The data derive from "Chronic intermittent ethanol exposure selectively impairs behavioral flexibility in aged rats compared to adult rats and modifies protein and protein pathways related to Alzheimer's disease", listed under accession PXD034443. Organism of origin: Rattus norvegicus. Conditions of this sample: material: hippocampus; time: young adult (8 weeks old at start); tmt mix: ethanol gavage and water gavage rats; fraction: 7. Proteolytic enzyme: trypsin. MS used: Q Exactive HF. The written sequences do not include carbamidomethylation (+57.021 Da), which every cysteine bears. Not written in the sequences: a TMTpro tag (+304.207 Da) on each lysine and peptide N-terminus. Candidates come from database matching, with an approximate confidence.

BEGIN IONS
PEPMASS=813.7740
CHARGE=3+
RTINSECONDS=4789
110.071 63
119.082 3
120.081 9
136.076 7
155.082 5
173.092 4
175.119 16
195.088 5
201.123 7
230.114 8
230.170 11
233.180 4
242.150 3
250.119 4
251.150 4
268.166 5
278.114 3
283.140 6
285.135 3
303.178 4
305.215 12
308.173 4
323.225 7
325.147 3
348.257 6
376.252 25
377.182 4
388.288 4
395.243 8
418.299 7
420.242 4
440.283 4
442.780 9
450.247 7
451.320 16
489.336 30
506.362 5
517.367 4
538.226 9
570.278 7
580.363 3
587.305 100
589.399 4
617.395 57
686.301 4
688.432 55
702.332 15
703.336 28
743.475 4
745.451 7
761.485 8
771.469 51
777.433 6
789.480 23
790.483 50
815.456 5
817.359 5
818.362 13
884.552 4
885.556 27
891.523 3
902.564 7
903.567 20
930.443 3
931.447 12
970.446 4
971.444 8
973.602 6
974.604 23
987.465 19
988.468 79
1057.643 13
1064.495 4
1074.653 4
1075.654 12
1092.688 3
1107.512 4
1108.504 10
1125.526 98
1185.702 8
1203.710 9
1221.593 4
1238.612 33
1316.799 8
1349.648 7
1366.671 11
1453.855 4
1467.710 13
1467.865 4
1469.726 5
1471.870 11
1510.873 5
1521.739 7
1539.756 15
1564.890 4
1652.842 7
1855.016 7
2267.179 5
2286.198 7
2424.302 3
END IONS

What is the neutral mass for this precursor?
2438.300 Da, calculated as (m/z − 1.00728) × 3.

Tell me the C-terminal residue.
That is arginine (R).

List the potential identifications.
ALQATLATQLHGIDDHFQR
P(correct): 99%

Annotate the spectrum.
175.119 y1, 303.178 y2, 450.247 y3, 587.305 y4, 702.332 y5, 817.359 y6, 930.443 y7, 987.465 y8, 376.252 b1, 489.336 b2, 617.395 b3, 688.432 b4, 789.480 b5, 902.564 b6, 973.602 b7, 1074.653 b8, 570.278 y4-NH3, 970.446 y8-NH3, 771.469 b5-H2O, 884.552 b6-H2O, 348.257 a1, 589.399 a3, 761.485 a5, 155.082 internal-AT-H2O, 173.092 internal-AT, 195.088 internal-HG, 230.114 internal-TQ, 242.150 internal-LQ, 251.150 internal-LH, 285.135 internal-HF, 308.173 internal-LHG, 110.071 imm. H, 120.081 imm. F, 305.215 cleaved tag

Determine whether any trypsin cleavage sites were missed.
None present.

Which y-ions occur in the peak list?
y1, y2, y3, y4, y5, y6, y7 and y8.